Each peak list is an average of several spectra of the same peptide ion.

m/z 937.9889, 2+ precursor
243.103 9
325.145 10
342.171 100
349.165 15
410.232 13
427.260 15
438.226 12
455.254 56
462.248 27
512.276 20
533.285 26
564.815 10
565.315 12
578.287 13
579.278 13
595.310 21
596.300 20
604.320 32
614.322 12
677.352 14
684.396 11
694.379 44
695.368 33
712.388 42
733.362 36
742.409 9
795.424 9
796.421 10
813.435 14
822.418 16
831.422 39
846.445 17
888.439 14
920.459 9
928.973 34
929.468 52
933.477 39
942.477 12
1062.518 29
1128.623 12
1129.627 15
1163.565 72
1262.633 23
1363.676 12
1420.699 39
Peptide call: VNQIGTVTESIEAALDSK (firm, 99%)
PTMs: none | Calculated mass: 1873.9633 Da | Matched intensity: 87% | Bonds covered: 15 of 17
Assignments: 342.171: b3, 1163.565: y11, 455.254: b4, 929.468: p-NH3++, 694.379: b7-H2O, 712.388: b7, 831.422: y16++, 1420.699: y14, 933.477: y9, 733.362: y7, 928.973: p-H2O++, 695.368: b7-NH3, 604.320: y6, 1062.518: y10, 462.248: y4, 533.285: y5, 1262.633: y12, 595.310: b6-H2O, 512.276: b5, 596.300: b6-NH3, 846.445: y8, 822.418: y16-H2O++, 349.165: y3, 427.260: a4, 813.435: b8, 888.439: y17++, 1363.676: y13, 942.477: b9, 438.226: b4-NH3, 684.396: a7, 325.145: b3-NH3, 795.424: b8-H2O, 243.103: int. NQ

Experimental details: Source organism: Zea mays. Fragmentation | CID.